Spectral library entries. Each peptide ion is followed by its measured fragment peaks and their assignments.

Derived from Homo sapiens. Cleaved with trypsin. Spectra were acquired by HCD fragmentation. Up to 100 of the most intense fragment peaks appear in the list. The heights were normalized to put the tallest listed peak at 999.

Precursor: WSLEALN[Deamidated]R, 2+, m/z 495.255
120.081	123	?
129.102	21	?
130.065	348	?
132.080	201	?
136.075	30	?
141.102	26	?
142.065	30	?
147.112	23	?
156.080	72	?
157.060	22	?
158.092	28	y1-NH3
159.091	907	immonium W
169.097	48	?
170.059	280	?
173.128	38	internal-SL-CO
174.091	38	?
175.118	338	y1
183.091	25	?
186.123	181	?
187.086	38	?
197.128	29	?
198.127	47	?
200.142	18	?
201.101	40	?
201.122	39	internal-SL
214.118	32	?
215.138	42	internal-LE-CO
225.121	17	internal-LE-H2O
228.112	85	?
229.096	95	?
233.163	21	?
239.080	68	?
243.133	62	internal-LE
246.123	124	a2
256.107	149	b2-H2O
257.090	287	?
268.164	37	?
270.122	45	?
273.117	40	y2-NH3
274.117	191	b2
280.106	21	?
288.134	35	?
289.187	41	?
290.144	133	y2
294.180	29	?
297.154	18	?
298.117	39	?
312.177	26	?
314.182	28	?
324.170	19	?
339.200	18	?
342.179	189	?
352.164	27	?
358.696	21	y6 2+
369.190	79	b3-H2O
370.173	92	?
386.203	24	y3-NH3
400.218	23	?
401.200	24	internal-SLEA
403.228	216	y3
417.243	56	?
445.183	26	?
453.209	28	?
454.970	45	?
457.236	22	y4-NH3
465.952	20	?
471.221	57	?
472.743	58	?
474.265	647	y4
477.736	90	?
477.820	64	?
486.742	110	prec-NH3 2+
490.242	31	?
496.983	25	?
499.217	85	?
530.329	84	?
561.338	124	?
570.253	28	?
585.297	149	y5-H2O
602.322	37	?
603.307	750	y5
633.295	18	?
674.419	23	?
677.394	127	?
680.370	21	?
691.308	18	?
715.412	27	?
716.390	953	y6
750.386	20	?
775.469	126	?
785.412	66	y7-H2O
802.437	31	?
803.422	999	y7
813.409	33	?
841.385	18	?
842.425	22	?
843.414	49	?
858.428	103	?
859.420	61	?
884.519	21	?
Confidence: 99%

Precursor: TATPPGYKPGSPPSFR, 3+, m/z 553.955
120.081	22	immonium F
126.055	28	?
127.087	41	?
129.102	144	?
133.043	46	?
136.076	103	immonium Y
145.097	247	a2
147.113	41	?
153.102	75	?
155.081	86	b2-H2O
156.076	33	?
159.076	28	?
171.113	142	internal-TP-CO
173.092	452	b2
173.128	42	?
175.119	55	y1
181.097	84	internal-TP-H2O
195.113	25	internal-PP
199.108	96	internal-TP
199.180	191	?
201.123	21	?
209.092	23	?
215.139	20	?
225.098	79	?
226.120	28	?
227.175	70	?
228.134	56	?
229.118	48	?
230.114	23	?
237.123	21	?
243.134	28	?
244.130	29	?
244.166	35	?
246.144	21	a3
256.128	28	b3-H2O
274.140	132	b3
278.150	30	?
292.166	36	internal-YK
302.166	119	y5 2+
318.145	88	internal-PGY
353.188	29	?
367.172	39	?
383.701	22	?
392.702	37	?
395.166	69	?
415.197	30	internal-PPGY
422.719	60	y8 2+
424.890	21	?
430.559	144	?
446.241	99	internal-PGYK
456.906	61	?
457.241	67	b9 2+
462.910	886	y13 3+
470.334	23	?
480.255	37	?
490.590	118	?
496.592	29	y14 3+
501.776	54	?
506.272	71	y4
514.267	22	?
514.602	26	?
540.264	37	?
543.293	90	internal-PPGYK
545.280	19	?
547.951	45	prec-H2O 3+
557.232	44	?
558.247	20	?
577.307	27	?
596.808	73	y11 2+
603.326	115	y5
607.240	29	?
616.340	25	?
636.334	28	y12-H2O 2+
636.826	30	y12-NH3 2+
645.335	910	y12 2+
647.976	36	?
667.870	39	?
673.313	20	?
682.324	28	?
684.857	25	y13-H2O 2+
685.352	41	y13-NH3 2+
687.343	29	?
690.352	22	y6
693.862	999	y13 2+
717.834	215	?
722.375	24	?
735.384	45	y14-H2O 2+
744.386	135	y14 2+
747.381	41	y7
756.375	21	?
774.376	61	?
784.397	50	?
828.419	82	?
844.430	381	y8
881.492	78	?
972.525	24	y9
1002.543	42	?
1040.502	127	b11-NH3
1192.610	20	y11
1289.659	30	y12
Confidence: 99%